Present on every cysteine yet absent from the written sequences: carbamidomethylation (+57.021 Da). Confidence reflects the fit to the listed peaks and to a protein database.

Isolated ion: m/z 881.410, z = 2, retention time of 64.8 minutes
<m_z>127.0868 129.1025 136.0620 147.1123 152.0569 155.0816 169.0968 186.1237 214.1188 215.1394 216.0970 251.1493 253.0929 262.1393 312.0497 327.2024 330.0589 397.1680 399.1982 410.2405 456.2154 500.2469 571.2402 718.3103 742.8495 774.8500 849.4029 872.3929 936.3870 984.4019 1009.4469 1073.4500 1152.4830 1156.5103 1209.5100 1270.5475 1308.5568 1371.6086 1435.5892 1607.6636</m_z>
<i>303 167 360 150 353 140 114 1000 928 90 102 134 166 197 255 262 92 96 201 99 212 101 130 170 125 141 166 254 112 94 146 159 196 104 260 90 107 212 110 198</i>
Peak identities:
147.11 y1
262.14 y2
399.20 y3
500.25 y4
718.31 y6
936.39 y8
1073.45 y9
1435.59 y12
774.85 y13++
214.12 b2
327.20 b3
129.10 y1-H2O
1009.45 y9-CH4SO
1371.61 y12-CH4SO
742.85 y13-CH4SO++
410.24 b4-H2O
186.12 a2
849.40 p-CH4SO++
872.39 p-H2O++
215.14 int. LT
216.10 int. TN
253.09 int. HD
Best match: NVLTNFHAM[Oxidation]SMTHDK
Conf.: 0.65
Competing matches: NVLTNFHAMSM[Oxidation]THDK [0.30]
Localization is not certain.
From protein: Small ribosomal subunit protein eS1 (rps-3A, P48154); Taxon: Caenorhabditis elegans; Precursor neutral mass: 1760.805 Da

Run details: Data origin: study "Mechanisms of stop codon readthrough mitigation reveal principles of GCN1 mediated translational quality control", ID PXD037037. Species listed for the study: Caenorhabditis elegans and Homo sapiens. The protein sample was treated with trypsin for digestion. The peptide ions were fragmented by HCD; the mass spectrometer was Q Exactive HF.